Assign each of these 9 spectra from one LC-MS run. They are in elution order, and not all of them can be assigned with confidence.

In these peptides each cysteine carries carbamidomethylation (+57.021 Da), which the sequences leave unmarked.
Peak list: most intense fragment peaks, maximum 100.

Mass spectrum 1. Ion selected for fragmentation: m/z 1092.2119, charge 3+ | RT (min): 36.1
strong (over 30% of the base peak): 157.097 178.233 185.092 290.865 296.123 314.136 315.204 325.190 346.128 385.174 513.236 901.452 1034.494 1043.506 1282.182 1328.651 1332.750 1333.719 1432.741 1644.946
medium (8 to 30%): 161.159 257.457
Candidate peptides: {"SPEAQTPVQEEAKHPTDIRPPEQVKS[Phospho]PAK": 0.45, "SPEAQTPVQEEAKHPT[Phospho]DIRPPEQVKSPAK": 0.10}
Localization is not certain.
Fragment assignments, taking the likeliest candidate:
157.097,a2+
185.092,b2+
296.123,b3-H2O+
314.136,b3+
315.204,y3+
325.190,internal PVQ
385.174,b4+
513.236,b5+
1282.182,y23-H3PO4++

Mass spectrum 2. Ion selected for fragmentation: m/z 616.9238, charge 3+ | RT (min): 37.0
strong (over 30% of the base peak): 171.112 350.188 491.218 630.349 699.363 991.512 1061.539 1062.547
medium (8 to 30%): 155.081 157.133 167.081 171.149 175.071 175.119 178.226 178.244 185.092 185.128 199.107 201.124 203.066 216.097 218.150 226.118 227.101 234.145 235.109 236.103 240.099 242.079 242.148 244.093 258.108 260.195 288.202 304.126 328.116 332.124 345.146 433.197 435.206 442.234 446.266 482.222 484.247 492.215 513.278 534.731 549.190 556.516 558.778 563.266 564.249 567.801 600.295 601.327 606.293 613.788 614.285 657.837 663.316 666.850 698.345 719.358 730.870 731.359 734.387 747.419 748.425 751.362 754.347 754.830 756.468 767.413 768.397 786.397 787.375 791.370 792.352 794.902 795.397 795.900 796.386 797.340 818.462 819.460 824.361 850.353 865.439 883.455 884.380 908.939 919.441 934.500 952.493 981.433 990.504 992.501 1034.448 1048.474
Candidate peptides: {"DSFSQESSPSS[Phospho]PSDLAK": 0.98}
Mods: phosphorylation on S11; Calculated monoisotopic mass: 1847.7462 Da; Cleavages seen: 8 of 16
Fragment assignments:
175.071,a2+
201.124,y2-NH3+
203.066,b2+
218.150,y2+
332.124,b3-H2O+
350.188,y7-H3PO4++
442.234,y9-H3PO4++
446.266,y4+
482.222,y9-H2O++
491.218,y9++
534.731,y10++
630.349,y6+
699.363,y7-H3PO4+
786.397,y8-H3PO4+
797.340,y7+
883.455,y9-H3PO4+
884.380,y8+
981.433,y9+
Probably mixed in: ALEQQVEEMR (2+), giving y1+ 175.119, b2+ 185.128, y4+ 564.249, y5+ 663.316, y6+ 791.370, y8+ 1048.474

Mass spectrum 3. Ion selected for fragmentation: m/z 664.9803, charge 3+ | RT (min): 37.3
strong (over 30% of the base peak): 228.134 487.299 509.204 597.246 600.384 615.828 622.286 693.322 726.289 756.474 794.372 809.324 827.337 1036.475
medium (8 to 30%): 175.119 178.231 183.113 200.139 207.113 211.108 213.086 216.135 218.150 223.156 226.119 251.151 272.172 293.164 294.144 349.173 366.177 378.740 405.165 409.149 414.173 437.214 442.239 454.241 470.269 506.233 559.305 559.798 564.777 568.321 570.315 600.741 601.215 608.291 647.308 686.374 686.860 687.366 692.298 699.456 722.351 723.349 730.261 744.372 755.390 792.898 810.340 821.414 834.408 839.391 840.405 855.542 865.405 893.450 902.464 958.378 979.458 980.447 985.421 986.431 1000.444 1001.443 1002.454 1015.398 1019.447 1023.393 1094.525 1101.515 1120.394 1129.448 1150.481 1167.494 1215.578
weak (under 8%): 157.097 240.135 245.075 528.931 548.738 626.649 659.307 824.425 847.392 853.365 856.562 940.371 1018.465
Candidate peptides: {"QVT[Phospho]PDGESDEVGVIPSKR": 0.99}
Mods: phosphorylation on T3; Calculated monoisotopic mass: 1991.9201 Da; Cleavages seen: 10 of 17
Fragment assignments:
175.119,y1+
200.139,a2+
211.108,b2-NH3+
228.134,b2+
378.740,y7++
409.149,b3+
470.269,y4-NH3+
487.299,y4+
528.931,y15+++
600.384,y5+
601.215,internal PDGESD
659.307,prec-NH3+++
686.860,y13++
687.366,y13++ isotope
699.456,y6+
744.372,y14++
756.474,y7+
792.898,y15++
855.542,y8+
1120.394,b10-H2O+
Probably mixed in: HLDACETMGNATAICSDK (3+), giving b2+ 251.151, y3+ 349.173, b3+ 366.177, b4+ 437.214, y4+ 509.204, b5+ 597.246, y5+ 622.286, y6+ 693.322, b6+ 726.289, y7+ 794.372, b7+ 827.337, y8+ 865.405, b8+ 958.378, y9+ 979.458, b9+ 1015.398, y10+ 1036.475, b10+ 1129.448

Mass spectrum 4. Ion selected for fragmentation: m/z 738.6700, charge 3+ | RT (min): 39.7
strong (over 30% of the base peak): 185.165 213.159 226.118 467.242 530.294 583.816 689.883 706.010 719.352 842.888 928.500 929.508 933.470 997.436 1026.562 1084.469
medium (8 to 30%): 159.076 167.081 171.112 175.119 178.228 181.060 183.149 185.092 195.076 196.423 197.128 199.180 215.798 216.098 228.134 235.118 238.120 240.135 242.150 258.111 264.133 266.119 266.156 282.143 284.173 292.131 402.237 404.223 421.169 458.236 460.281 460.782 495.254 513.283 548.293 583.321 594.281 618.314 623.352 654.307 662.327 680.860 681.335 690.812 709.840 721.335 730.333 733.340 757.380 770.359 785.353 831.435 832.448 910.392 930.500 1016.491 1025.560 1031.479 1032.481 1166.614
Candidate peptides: {"RAETFGGYDSVGS[Phospho]PSKGGSFK": 0.85}
Mods: phosphorylation on S13; Calculated monoisotopic mass: 2212.9790 Da; Cleavages seen: 8 of 20
Fragment assignments:
404.223,y8++
458.236,b4+
467.242,y10-H3PO4++
495.254,y5+
623.352,y6+
662.327,b6+
706.010,prec-H3PO4+++
719.352,b7+
933.470,y10-H3PO4+
997.436,b9+
1084.469,b10+

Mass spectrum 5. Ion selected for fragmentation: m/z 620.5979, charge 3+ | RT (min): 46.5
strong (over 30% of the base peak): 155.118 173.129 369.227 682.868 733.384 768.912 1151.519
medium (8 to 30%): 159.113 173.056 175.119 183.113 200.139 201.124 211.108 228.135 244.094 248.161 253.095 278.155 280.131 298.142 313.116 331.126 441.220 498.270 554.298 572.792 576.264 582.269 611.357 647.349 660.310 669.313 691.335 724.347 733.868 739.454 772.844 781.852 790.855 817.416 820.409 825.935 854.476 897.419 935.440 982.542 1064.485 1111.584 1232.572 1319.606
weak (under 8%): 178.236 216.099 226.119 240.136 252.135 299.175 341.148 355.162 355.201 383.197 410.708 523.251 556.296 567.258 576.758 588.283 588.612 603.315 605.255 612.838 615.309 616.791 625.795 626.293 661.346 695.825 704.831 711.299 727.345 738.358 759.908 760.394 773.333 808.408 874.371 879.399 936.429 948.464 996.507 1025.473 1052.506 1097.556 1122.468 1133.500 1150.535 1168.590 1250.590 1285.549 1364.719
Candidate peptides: {"S[Phospho]LDGASVSENHEIYMK": 0.65, "SLDGAS[Phospho]VSENHEIYMK": 0.20}
Localization is not certain.
Fragment assignments, taking the likeliest candidate:
183.113,b2-H3PO4+
253.095,a2+
278.155,y2+
298.142,b3-H3PO4+
355.162,b4-H3PO4+
410.708,y6++
441.220,y3+
523.251,y8-H2O++
567.258,y9-NH3++
616.791,y10-NH3++
660.310,y11-NH3++
695.825,y12-NH3++
781.852,y14-NH3++
820.409,y6+
1133.500,y9-NH3+
1150.535,y9+
1232.572,y10-NH3+
1319.606,y11-NH3+

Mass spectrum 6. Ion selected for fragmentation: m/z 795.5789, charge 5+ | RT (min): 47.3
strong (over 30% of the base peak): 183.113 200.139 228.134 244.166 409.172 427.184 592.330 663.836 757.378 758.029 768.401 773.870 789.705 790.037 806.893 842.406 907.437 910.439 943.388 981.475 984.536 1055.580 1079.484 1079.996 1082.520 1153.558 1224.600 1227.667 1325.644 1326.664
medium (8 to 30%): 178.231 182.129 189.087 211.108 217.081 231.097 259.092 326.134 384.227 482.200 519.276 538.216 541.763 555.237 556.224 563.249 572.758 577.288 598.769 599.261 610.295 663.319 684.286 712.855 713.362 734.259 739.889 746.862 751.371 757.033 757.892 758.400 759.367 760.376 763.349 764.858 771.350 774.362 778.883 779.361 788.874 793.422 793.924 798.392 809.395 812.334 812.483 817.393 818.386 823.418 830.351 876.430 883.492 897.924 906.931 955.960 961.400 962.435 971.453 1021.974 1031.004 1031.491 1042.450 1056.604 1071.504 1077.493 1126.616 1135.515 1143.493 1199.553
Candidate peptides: {"KANSTQEPSQQPASSGASPLSASEGPES[Phospho]PGSSRPSVAGLR": 0.60}
Fragment assignments:
182.129,b2-H2O+
183.113,b2-NH3+
200.139,b2+
592.330,y12++
739.889,y15-H3PO4++
759.367,b7+
768.401,y16-H3PO4++
771.350,b15++
788.874,y15++
817.393,y16++
876.430,y18-H3PO4++
1071.504,b10+
1199.553,b11+

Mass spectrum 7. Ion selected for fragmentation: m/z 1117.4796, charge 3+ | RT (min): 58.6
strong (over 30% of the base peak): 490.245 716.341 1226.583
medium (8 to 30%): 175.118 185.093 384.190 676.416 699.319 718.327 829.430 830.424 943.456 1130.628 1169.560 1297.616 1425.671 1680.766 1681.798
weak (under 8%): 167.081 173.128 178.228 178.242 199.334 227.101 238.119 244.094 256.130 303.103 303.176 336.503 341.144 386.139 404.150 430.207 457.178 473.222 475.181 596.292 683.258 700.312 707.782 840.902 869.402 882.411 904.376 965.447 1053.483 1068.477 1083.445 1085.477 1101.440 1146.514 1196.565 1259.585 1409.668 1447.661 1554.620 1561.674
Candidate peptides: {"[Acetyl]-METAKDGEQS[Phospho]PSEASPSAQAGPENIPEPMSR": 0.80, "[Acetyl]-METAKDGEQSPSEAS[Phospho]PSAQAGPENIPEPMSR": 0.10, "[Acetyl]-METAKDGEQSPS[Phospho]EASPSAQAGPENIPEPMSR": 0.05}
Localization is not certain.
Fragment assignments, taking the likeliest candidate:
167.081,internal PS-H2O
175.118,y1+
185.093,internal PS
227.101,internal PE
238.119,internal ASP-H2O
244.094,internal EN
256.130,internal ASP
303.103,b2+
341.144,internal PEN
384.190,internal PSAQ
386.139,b3-H2O+
404.150,b3+
457.178,b4-H2O+
473.222,y4-NH3+
475.181,b4+
490.245,y4+
683.258,b12-H2O++
699.319,y6-NH3+
707.782,b13-H3PO4++
716.341,y6+
829.430,y7+
840.902,y16++
904.376,b8+
943.456,y8+
1101.440,b10-H3PO4+
1169.560,y10+
1226.583,y11+
1297.616,y12+
1425.671,y13+

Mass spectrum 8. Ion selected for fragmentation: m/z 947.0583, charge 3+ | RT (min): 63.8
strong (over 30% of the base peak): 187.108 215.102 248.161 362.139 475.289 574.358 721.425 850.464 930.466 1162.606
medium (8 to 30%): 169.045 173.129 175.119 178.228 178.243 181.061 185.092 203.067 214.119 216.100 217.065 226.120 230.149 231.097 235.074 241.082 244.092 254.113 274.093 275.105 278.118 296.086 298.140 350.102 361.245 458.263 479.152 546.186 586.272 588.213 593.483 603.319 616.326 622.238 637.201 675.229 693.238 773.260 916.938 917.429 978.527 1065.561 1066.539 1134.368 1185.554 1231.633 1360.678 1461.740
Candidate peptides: {"DVM[Oxidation]SDETNNEETES[Phospho]PSQEFVNITK": 0.98}
Mods: oxidation on M3 and phosphorylation on S14; Calculated monoisotopic mass: 2838.1427 Da; Cleavages seen: 12 of 23
Fragment assignments:
185.092,internal PS
187.108,a2+
203.067,internal SD
214.119,internal VN
215.102,b2+
216.100,internal TN
217.065,internal M[Oxidation]S-H2O
230.149,y2-H2O+
231.097,internal ET
235.074,internal M[Oxidation]S
244.092,internal NE
248.161,y2+
298.140,b3-CH4SO+
350.102,internal M[Oxidation]SD
361.245,y3+
362.139,b3+
458.263,y4-NH3+
475.289,y4+
546.186,b5-H2O+
574.358,y5+
616.326,y11-H3PO4++
675.229,b6-H2O+
693.238,b6+
721.425,y6+
850.464,y7+
917.429,y16-H3PO4++
978.527,y8+
1065.561,y9+
1162.606,y10+
1231.633,y11-H3PO4+
1360.678,y12-H3PO4+

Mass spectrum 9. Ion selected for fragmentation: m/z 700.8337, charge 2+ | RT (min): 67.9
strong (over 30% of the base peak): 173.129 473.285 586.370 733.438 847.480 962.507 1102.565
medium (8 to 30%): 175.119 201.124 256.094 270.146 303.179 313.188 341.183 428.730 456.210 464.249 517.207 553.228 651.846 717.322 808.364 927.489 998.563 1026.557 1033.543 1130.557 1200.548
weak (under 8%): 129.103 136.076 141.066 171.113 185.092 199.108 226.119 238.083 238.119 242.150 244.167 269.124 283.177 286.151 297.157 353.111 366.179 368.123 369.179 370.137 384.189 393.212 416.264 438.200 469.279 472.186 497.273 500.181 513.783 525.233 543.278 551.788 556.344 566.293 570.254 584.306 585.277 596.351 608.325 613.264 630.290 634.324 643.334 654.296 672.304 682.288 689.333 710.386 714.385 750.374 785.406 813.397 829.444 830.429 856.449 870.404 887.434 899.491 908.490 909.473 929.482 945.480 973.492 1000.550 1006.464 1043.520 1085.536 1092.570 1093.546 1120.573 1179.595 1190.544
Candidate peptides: {"SLS[Phospho]ADNFIGIQR": 0.99}
Mods: phosphorylation on S3; Calculated monoisotopic mass: 1399.6497 Da; Cleavages seen: 10 of 11
Fragment assignments:
171.113,internal IG
173.129,a2+
175.119,y1+
201.124,b2+
242.150,internal IQ
270.146,b3-H3PO4+
286.151,y2-NH3+
303.179,y2+
341.183,b4-H3PO4+
368.123,b3+
416.264,y3+
456.210,b5-H3PO4+
473.285,y4+
551.788,y10-H3PO4++
570.254,b6-H3PO4+
586.370,y5+
608.325,y11-H3PO4++
651.846,prec-H3PO4++
717.322,b7-H3PO4+
733.438,y6+
847.480,y7+
887.434,b9-H3PO4+
945.480,y8-NH3+
962.507,y8+
1033.543,y9+
1102.565,y10-H3PO4+
1200.548,y10+

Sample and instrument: The sample originates from Mus musculus. Experimental condition: strain: C57; material: sensorimotor cortex homogenate; treatment: monomeric alpha-synuclein (control); time: 3 months post-injection; extract: phosphopeptide enrichment (PolyMAC). Enzyme used for proteolysis: trypsin. For these measurements the instrument was Orbitrap Fusion Lumos and fragmentation was done by HCD.